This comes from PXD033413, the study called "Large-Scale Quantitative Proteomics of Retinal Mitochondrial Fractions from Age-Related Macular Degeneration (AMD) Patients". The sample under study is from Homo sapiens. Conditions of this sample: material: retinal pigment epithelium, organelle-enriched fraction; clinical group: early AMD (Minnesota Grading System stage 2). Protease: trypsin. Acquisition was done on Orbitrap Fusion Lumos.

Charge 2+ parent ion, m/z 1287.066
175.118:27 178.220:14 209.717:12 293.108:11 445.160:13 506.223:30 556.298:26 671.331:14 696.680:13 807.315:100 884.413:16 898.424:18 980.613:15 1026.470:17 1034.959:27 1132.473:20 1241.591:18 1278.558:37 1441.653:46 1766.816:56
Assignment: KFDDGEDPLDAESQQGGGGNPFHR (fairly high, 90%)
Modifications: none; Chemical formula: C108H157N33O41; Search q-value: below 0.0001; Protein: DnaJ homolog subfamily C member 3 (DNAJC3, Q13217); Residues: 457-480; Observed mass: 2572.117 Da; Stretches of unproven order: K1-D4, G5-D7, P8-D10, A11-Q15, G16-N20, P21-H23
Fragment assignments: 175.12 [y1]; 506.22 [b4]; 556.30 [y4]; 807.32 [b7]; 898.42 [y9]; 1132.47 [b10]; 1278.56 [precursor-NH3^2]; 1441.65 [y14]; 1766.82 [y17]